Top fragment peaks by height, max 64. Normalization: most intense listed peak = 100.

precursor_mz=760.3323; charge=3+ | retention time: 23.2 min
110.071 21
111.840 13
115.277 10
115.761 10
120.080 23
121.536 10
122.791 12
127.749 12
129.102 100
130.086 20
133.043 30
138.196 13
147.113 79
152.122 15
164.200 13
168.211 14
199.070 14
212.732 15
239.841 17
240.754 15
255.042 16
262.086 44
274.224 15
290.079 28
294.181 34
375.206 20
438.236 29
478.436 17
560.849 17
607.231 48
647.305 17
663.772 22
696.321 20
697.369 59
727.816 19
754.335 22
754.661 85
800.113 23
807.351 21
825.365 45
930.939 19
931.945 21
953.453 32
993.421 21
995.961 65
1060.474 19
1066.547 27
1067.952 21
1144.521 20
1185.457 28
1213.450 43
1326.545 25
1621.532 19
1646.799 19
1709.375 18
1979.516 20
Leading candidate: C(cam)EEGHREEGELKEEEGSFK
Confidence in the match: 99%
PTMs: carbamidomethylation on C1 | Molecular formula: C93H143N27O38S | Calculated mass: 2277.9808 Da | Neutral mass: 2277.975 Da
Assigned peaks:
110.071  imm. H
120.080  imm. F
129.102  y(1)-H2O+
130.086  y(1)-NH3+
133.043  a(1)+
147.113  y(1)+
262.086  a(2)+
290.079  b(2)+
294.181  y(2)+
438.236  y(4)+
607.231  b(10)++
663.772  b(11)++
696.321  y(6)+
727.816  b(12)++
754.335  parent-H2O+++
754.661  parent-NH3+++
807.351  y(7)-H2O+
825.365  y(7)+
930.939  y(16)++
953.453  y(8)+
993.421  b(17)++
1066.547  y(9)+
1185.457  a(10)+
1213.450  b(10)+
1326.545  b(11)+

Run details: Derived from Prevotella intermedia ATCC 25611 = DSM 20706. Conditions of this sample: strain: ATCC 25611; medium: brain-heart infusion and tryptic soy broth with hemin, vitamin K and cysteine; time: 24 h growth. The protease here was trypsin. Spectra were acquired on Orbitrap Fusion Lumos.